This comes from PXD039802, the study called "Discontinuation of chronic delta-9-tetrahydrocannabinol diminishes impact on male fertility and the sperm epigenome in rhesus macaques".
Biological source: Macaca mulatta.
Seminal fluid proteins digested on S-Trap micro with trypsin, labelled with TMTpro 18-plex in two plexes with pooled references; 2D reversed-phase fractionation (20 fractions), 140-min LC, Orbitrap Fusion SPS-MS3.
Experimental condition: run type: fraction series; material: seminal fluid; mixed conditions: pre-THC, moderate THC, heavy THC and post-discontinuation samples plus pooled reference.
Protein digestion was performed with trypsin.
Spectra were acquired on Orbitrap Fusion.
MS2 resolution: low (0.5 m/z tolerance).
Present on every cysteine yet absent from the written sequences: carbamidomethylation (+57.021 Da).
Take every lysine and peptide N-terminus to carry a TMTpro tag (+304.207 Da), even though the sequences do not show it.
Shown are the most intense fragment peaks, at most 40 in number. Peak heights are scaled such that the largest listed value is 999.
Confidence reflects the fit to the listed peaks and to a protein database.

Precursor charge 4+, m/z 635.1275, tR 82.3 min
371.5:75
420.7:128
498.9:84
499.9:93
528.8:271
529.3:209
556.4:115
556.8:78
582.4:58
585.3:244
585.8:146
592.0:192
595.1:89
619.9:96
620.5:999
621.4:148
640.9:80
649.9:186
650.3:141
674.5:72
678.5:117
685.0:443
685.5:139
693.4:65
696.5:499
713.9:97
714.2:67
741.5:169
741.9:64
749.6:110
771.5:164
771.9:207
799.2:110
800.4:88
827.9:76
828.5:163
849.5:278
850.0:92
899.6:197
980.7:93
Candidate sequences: {"HWLVTDIEGADLKK": "99%"}
PTMs: only the fixed ones | Chemical formula: C98[13C]21H192N22[15N]6O31 | Monoisotopic mass: 2536.4835 Da | Mass error: -1.0 ppm | Protein: Phosphatidylethanolamine binding protein 4 (PEBP4, F6S0N0) | Species: Macaca mulatta | Residues whose order the peaks leave open: H1-L3
Fragment ions: 498.9 -> y3++, 556.4 -> y4++, 592.0 -> y5++, 620.5 -> y6++, 685.0 -> y7++, 741.9 -> y8++, 799.2 -> y9++, 849.5 -> y10++, 371.5 -> b3++, 528.8 -> b6++, 585.3 -> b7++, 649.9 -> b8++, 678.5 -> b9++, 713.9 -> b10++, 771.5 -> b11++, 827.9 -> b12++, 696.5 -> b13+++, 640.9 -> b8-H2O++